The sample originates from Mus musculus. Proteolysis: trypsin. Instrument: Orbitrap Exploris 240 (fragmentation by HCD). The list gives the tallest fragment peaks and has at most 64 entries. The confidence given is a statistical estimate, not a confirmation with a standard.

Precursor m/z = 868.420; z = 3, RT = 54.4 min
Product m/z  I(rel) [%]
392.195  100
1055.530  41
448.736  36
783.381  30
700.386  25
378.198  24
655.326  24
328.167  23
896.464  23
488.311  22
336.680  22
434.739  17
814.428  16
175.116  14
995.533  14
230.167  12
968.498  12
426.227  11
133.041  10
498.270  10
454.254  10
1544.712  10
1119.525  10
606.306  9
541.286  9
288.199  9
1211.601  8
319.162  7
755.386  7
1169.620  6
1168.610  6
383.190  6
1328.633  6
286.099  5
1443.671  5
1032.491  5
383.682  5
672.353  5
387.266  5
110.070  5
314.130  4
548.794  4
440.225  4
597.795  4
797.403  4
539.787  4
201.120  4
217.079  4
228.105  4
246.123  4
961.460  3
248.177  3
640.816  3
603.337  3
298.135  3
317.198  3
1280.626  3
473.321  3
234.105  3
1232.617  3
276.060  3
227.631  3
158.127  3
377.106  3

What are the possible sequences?
[TMT6plex]-SHSNQLVTDC[Carbamidomethyl]ISAM[Oxidation]NPDTVLR
Posterior probability: 99%

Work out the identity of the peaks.
* 392.195 = b(5)++
* 1055.530 = y(10)-CH4SO+
* 448.736 = b(6)++
* 783.381 = b(5)+
* 700.386 = y(6)+
* 655.326 = b(4)+
* 328.167 = b(4)++
* 896.464 = b(6)+
* 488.311 = y(4)+
* 814.428 = y(7)+
* 175.116 = y(1)+
* 995.533 = b(7)+
* 230.167 = tag ion
* 968.498 = y(9)-CH4SO+
* 133.041 = imm. C(cam)
* 498.270 = b(7)++
* 454.254 = b(2)+
* 1544.712 = y(14)-CH4SO+
* 1119.525 = y(10)+
* 606.306 = b(9)++
* 541.286 = b(3)+
* 288.199 = y(2)+
* 1211.601 = b(9)+
* 319.162 = b(4)-H2O++
* 755.386 = a(5)+
* 1169.620 = y(11)-CH4SO+ iso1
* 1168.610 = y(11)-CH4SO+
* 383.190 = b(5)-H2O++
* 1443.671 = y(13)-CH4SO+
* 1032.491 = y(9)+
* 383.682 = b(5)-NH3++
* 387.266 = y(3)+
* 110.070 = imm. H
* 314.130 = int PDT
* 548.794 = b(8)++
* 440.225 = b(6)-NH3++
* 597.795 = b(9)-NH3++
* 797.403 = y(7)-NH3+
* 539.787 = b(8)-H2O++
* 201.120 = int VT
* 217.079 = int TD
* 961.460 = y(8)+
* 603.337 = y(5)+
* 317.198 = b(1)+
* 1232.617 = y(11)+
* 276.060 = int DC[Carbamidomethyl]
* 227.631 = b(2)++
* 377.106 = int TDC[Carbamidomethyl]

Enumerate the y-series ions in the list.
y1, y2, y3, y4, y5, y6, y7, y8, y9, y10 and y11.